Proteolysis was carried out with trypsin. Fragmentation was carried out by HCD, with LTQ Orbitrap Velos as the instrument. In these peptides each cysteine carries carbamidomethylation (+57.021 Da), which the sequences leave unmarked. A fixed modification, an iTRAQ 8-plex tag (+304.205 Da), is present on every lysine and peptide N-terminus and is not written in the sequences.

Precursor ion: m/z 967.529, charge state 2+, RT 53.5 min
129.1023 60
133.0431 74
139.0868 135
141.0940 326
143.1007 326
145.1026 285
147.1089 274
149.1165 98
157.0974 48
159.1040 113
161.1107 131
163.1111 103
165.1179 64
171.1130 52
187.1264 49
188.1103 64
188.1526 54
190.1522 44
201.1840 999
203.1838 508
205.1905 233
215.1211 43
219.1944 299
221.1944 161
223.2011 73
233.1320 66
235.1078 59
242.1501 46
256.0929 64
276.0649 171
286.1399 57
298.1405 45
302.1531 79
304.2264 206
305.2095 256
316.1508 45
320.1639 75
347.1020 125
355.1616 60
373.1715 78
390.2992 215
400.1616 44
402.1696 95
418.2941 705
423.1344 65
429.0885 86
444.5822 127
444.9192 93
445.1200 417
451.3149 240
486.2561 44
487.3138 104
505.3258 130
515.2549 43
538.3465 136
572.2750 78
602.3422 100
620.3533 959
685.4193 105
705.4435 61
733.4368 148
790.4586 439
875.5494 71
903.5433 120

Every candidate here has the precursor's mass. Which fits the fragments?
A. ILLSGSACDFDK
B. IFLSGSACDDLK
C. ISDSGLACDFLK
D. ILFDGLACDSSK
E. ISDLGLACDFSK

Answer: E, ISDLGLACDFSK. How many b and y ions match? 3 for A, 2 for B, 4 for C, 4 for D and 9 for E.

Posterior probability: 99%
Fragment annotation:
  620.35 b3+
  418.29 b1+
  790.46 b5+
  305.21 whole tag
  451.31 y1+
  390.30 a1+
  733.44 b4+
  538.35 y2+
  505.33 b2+
  347.10 internal ACD
  903.54 b6+
  685.42 y3+
  487.31 b2-H2O+
  602.34 b3-H2O+
  373.17 internal SDLG
  133.04 immonium C(cam)
  875.55 a6+
  423.13 internal CDF
  705.44 a4+
  286.14 internal DLG
  242.15 internal GLA
  316.15 internal SDL
  298.14 internal SDL-H2O